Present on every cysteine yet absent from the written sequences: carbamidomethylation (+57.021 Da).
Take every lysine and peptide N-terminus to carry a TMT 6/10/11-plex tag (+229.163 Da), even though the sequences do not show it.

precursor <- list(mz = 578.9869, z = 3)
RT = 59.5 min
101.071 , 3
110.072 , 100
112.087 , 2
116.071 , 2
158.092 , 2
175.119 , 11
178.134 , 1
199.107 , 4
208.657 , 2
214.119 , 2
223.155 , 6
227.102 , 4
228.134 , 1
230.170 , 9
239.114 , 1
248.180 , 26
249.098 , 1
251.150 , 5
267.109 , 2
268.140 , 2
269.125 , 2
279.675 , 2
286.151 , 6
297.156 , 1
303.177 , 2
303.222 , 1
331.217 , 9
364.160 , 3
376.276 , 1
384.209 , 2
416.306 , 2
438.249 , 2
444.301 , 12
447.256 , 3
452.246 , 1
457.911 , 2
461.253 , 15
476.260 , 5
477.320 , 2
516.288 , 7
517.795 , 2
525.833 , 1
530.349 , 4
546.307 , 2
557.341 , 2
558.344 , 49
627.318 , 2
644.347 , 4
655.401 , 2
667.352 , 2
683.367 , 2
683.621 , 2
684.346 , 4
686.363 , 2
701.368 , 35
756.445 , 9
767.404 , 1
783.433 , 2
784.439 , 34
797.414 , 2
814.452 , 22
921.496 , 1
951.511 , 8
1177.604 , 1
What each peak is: 101.071 -> Imm-Q, 110.072 -> Imm-H, 112.087 -> Imm-R-NH3, 158.092 -> y1-NH3, 175.119 -> y1, 199.107 -> int PE-CO, 214.119 -> int GGV, 223.155 -> int HL-CO, 227.102 -> int PE, 228.134 -> int LN, 230.170 -> intact tag, 239.114 -> int EH-CO, 249.098 -> int EH-H2O, 251.150 -> int HL, 267.109 -> int EH, 286.151 -> y2-NH3, 303.177 -> y2, 303.222 -> a1, 331.217 -> b1, 364.160 -> int PEH, 416.306 -> a2, 444.301 -> b2, 452.246 -> b6-H2O(2+), 461.253 -> b6(2+), 476.260 -> y9(2+), 516.288 -> y5, 517.795 -> b7(2+), 530.349 -> a3, 546.307 -> b8(2+), 558.344 -> b3, 627.318 -> y6-NH3, 644.347 -> y6, 655.401 -> b4, 667.352 -> b11(2+), 684.346 -> y7-NH3, 701.368 -> y7, 756.445 -> a5, 784.439 -> b5, 814.452 -> y8, 921.496 -> b6, 951.511 -> y9, 1177.604 -> y11
Best candidate: TLNPEHLGQGGVQR
P(correct): 0.99
Formula: C71[13C]4H124N23[15N]O23
Monoisotopic mass: 1733.9376 Da
Mass error: +0.7 ppm
Bonds covered: 12 of 13
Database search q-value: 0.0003
Protein match: Complement C3 (C3, Q2UVX4)
Protein positions: 945-958
Stretches of unproven order: none

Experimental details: The biological source of the sample is Bos taurus. BCA protein assay; 35 µg protein reduced (DTT), alkylated (IAA), acetone-precipitated, trypsin-digested; TMT sixplex labelling with pooled internal standard; DDA LC-MS/MS on Q Exactive. The sample: material: serum. enzyme=trypsin. Note that the instrument was Q Exactive.